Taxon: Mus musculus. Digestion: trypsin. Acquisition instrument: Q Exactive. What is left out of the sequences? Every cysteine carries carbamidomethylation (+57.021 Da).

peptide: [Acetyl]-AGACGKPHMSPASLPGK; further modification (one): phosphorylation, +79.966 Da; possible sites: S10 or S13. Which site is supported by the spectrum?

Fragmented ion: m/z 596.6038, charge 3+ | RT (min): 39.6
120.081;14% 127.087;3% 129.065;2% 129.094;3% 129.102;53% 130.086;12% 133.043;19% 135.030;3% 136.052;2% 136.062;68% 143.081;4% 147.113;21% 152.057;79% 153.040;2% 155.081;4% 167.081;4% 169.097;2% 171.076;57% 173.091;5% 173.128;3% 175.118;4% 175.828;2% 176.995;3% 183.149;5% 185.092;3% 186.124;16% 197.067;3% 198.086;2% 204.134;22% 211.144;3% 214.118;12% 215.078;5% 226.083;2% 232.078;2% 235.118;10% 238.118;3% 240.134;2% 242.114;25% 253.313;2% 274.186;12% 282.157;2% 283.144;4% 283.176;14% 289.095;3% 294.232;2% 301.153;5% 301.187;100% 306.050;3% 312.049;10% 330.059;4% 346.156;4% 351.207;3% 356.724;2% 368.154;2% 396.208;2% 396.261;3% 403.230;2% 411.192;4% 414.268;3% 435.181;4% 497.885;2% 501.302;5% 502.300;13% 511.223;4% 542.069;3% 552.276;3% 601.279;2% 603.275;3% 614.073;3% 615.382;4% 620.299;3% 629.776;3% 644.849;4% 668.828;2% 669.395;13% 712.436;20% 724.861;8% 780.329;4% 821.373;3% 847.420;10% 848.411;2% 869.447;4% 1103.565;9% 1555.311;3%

Modification at S10 explains y5 at 501.302 and y7 at 669.395; modification at S13 does not. The modification sits at S10, so the peptide is [Acetyl]-AGACGKPHMS[Phospho]PASLPGK.

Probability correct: 0.99
Annotated peaks:
ion	m/z
y1	147.113
y2	204.134
y3	301.187
y4	414.268
y5	501.302
y7	669.395
y11²⁺	601.279
b2	171.076
b3	242.114
b8	821.373
b8²⁺	411.192
y1-H2O	129.102
y1-NH3	130.086
y2-H2O	186.124
y3-H2O	283.176
y4-H2O	396.261
y9-H3PO4	869.447
y11-H3PO4	1103.565
y13-H3PO4²⁺	644.849
y14-H3PO4²⁺	724.861
b10-H3PO4²⁺	511.223
a2	143.081
a3	214.118
int GAC	289.095
int CGK	346.156
immonium C(cam)	133.043